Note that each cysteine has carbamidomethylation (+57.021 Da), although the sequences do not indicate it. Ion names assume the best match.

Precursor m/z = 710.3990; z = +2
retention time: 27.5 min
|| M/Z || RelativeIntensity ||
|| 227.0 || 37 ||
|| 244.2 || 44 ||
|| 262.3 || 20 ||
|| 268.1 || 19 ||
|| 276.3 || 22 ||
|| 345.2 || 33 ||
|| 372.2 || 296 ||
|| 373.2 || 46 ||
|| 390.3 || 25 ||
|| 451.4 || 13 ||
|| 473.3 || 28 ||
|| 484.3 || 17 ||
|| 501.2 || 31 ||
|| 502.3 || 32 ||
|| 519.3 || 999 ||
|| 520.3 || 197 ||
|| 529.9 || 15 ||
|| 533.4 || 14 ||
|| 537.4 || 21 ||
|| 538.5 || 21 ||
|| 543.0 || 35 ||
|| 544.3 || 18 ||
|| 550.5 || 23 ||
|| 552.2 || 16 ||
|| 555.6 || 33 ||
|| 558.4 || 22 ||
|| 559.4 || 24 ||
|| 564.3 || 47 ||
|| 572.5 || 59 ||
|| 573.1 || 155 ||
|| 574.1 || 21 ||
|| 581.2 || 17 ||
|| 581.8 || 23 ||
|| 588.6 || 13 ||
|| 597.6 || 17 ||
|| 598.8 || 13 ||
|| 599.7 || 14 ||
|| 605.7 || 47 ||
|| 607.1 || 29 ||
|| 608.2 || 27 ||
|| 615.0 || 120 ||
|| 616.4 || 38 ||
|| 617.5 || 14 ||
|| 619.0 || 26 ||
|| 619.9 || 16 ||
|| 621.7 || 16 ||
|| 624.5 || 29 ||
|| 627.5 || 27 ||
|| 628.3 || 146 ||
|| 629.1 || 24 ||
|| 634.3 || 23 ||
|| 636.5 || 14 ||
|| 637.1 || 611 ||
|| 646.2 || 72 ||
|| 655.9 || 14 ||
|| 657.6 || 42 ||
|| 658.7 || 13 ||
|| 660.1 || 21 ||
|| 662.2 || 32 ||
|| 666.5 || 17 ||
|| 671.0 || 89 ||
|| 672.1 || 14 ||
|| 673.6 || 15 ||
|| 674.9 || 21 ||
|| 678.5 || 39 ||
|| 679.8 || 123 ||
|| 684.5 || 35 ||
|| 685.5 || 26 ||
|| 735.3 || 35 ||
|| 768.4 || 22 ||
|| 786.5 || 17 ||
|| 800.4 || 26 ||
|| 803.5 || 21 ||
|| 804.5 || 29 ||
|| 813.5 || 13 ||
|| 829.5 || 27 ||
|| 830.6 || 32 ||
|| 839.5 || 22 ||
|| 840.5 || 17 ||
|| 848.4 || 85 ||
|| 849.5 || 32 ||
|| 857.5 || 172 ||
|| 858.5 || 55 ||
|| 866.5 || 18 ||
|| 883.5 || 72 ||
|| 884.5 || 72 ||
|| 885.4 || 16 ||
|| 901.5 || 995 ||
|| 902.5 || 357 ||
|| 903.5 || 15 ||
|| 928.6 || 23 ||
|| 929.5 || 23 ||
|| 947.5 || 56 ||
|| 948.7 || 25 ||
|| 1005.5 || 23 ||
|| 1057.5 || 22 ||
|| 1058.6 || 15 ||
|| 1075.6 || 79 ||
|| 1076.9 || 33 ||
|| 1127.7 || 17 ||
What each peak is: [(276.3, "y2 +KE"), (519.3, "y4 +SR"), (634.3, "y5 +D"), (735.3, "y6 +T"), (848.4, "y7 +I"), (947.5, "y8 +V"), (1075.6, "y9 +K"), (345.2, "b3 +TSR"), (473.3, "b4 +K"), (901.5, "b8"), (573.1, "b10++ +SR"), (637.1, "b11++ +K"), (502.3, "y4-NH3"), (929.5, "y8-H2O"), (1057.5, "y9-H2O"), (768.4, "b7-H2O"), (883.5, "b8-H2O"), (520.3, "y4 M+1"), (849.5, "y7 M+1"), (902.5, "b8 M+1"), (948.7, "y8 M+1")]
Proposed peptide: TSRKVITDSRKE [0.99]
PTMs: none
Elemental formula: C58H106N20O21
Matched intensity: 58%
Taxon: Schizosaccharomyces pombe
Observed mass: 1418.783 Da
Stretches of unproven order: T1-R3, S9-R10

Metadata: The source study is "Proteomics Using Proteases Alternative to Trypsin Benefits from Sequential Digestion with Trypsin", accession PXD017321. Sample origin: Schizosaccharomyces pombe OY26. Spectra were recorded on LTQ Orbitrap Elite using CID fragmentation. Fragment masses are of low resolution, good to about 0.5 m/z.